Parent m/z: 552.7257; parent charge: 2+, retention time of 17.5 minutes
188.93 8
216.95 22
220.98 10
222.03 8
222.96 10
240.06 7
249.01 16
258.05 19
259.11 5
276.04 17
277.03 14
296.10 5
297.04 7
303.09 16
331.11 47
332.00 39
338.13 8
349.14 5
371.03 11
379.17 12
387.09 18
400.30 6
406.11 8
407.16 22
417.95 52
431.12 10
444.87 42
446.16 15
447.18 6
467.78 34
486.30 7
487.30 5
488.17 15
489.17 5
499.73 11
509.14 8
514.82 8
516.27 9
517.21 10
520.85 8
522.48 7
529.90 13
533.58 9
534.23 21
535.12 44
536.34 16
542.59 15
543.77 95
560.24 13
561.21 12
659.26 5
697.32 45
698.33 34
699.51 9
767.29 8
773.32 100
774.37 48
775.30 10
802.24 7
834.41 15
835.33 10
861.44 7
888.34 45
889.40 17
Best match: SEDPEEDQR 98%
Explained intensity: 40%; Backbone bonds with an ion: 5 of 8; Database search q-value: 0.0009; Taxon: Thermaerobacillus caldiproteolyticus
Peak labels:
- y6, 773.32
- prec-H2O²⁺, 543.77
- y3, 417.95
- y6 13C, 774.37
- y7, 888.34
- y7²⁺, 444.87
- b2, 216.95
- y6²⁺, 387.09
- y7 13C, 889.40
- y2, 303.09
- y8²⁺, 509.14
- a2, 188.93
- b7, 802.24

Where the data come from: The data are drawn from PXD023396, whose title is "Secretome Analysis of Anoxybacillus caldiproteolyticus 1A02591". Organism: Thermaerobacillus caldiproteolyticus. Recorded for this sample: strain: 1A02591; material: culture supernatant (secretome); medium: casein medium (0.3% casein, 0.2% yeast extract, artificial seawater, pH 7.5); time: 12 h growth at 55°C; extract: TCA/acetone precipitated proteins, trypsin digest; genome: JAEILW000000000. Peptides were generated by digestion with trypsin. Fragmentation was carried out by CID, with LTQ Orbitrap Elite as the instrument. MS2 resolution: low (0.5 m/z tolerance).